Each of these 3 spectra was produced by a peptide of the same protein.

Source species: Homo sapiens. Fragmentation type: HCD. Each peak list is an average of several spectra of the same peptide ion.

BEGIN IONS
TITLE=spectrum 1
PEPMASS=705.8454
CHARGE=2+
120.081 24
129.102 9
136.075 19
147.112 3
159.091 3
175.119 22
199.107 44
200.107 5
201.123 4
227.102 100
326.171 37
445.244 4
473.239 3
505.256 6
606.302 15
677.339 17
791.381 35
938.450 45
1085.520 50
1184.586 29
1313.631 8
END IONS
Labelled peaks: 175.119 (y1 +R); 505.256 (y4 +GC(cam)L); 606.302 (y5 +T); 677.339 (y6 +A); 791.381 (y7 +N); 938.450 (y8 +F); 1085.520 (y9 +F); 1184.586 (y10 +V); 1313.631 (y11 +E); 227.102 (b2 +PE); 326.171 (b3 +V); 473.239 (b4 +F); 199.107 (a2); 445.244 (a4); 120.081 (imm F); 200.107 (a2 13C)
Likeliest peptide: PEVFFNATGC(cam)LR
ID confidence: 0.99
Other possibilities: none

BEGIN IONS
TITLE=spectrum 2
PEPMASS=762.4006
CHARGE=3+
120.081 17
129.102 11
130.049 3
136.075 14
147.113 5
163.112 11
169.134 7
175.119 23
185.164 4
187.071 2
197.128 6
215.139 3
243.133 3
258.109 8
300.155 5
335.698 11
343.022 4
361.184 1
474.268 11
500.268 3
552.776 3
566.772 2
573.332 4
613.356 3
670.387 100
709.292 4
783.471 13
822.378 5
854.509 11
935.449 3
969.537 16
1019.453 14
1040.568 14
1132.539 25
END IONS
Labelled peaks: 175.119 (y1 +R); 361.184 (y3 +AD); 474.268 (y4 +L); 573.332 (y5 +V); 670.387 (y6 +P); 335.698 (y6^2); 783.471 (y7 +L); 854.509 (y8 +A); 969.537 (y9 +D); 1040.568 (y10 +A); 1019.453 (b9); 1132.539 (b10 +L); 566.772 (b10^2); 258.109 (b3-18); 169.134 (internal PV-28); 187.071 (internal AD); 197.128 (internal PV); 215.139 (internal EL-28); 243.133 (internal EL); 300.155 (internal IAD); 500.268 (internal ELKE)
Likeliest peptide: SSTDELKEELIADALPVLADR
ID confidence: 0.99
Other possibilities: none

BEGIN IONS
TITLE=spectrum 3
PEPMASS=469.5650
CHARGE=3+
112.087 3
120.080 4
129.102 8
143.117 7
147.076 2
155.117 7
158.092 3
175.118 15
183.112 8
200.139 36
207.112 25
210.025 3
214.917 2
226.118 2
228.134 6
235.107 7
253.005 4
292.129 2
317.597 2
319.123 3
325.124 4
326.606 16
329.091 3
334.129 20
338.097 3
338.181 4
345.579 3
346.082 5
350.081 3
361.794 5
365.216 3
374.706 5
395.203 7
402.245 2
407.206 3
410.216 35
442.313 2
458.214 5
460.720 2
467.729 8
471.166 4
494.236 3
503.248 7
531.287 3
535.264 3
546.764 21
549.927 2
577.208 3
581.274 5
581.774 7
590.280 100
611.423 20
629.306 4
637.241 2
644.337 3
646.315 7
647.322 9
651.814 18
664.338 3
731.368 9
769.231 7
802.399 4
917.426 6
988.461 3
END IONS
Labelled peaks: 175.118 (y1 +R); 407.206 (y3 +TM); 535.264 (y4 +Q); 410.216 (y7^2 +AGR); 467.729 (y8^2 +D); 503.248 (y9^2 +A); 546.764 (y10^2 +S); 590.280 (y11^2 +S); 228.134 (b2 +NL); 158.092 (y1-17); 731.368 (y6-17); 802.399 (y7-17); 917.426 (y8-17); 988.461 (y9-17); 581.274 (y11-18^2); 200.139 (a2); 112.087 (imm R-17); 581.774 (y11-18^2 13C)
Likeliest peptide: NLSSADAGRQTMR
ID confidence: 0.99
Other possibilities: none

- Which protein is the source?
  Plakophilin-1 (PKP1, Q13835).

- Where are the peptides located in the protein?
  SSTDELKEELIADALPVLADR (358-378), PEVFFNATGCLR (400-411), NLSSADAGRQTMR (433-445).

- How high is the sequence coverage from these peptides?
  The peptides include 46 of the 747 residues of the protein (6%).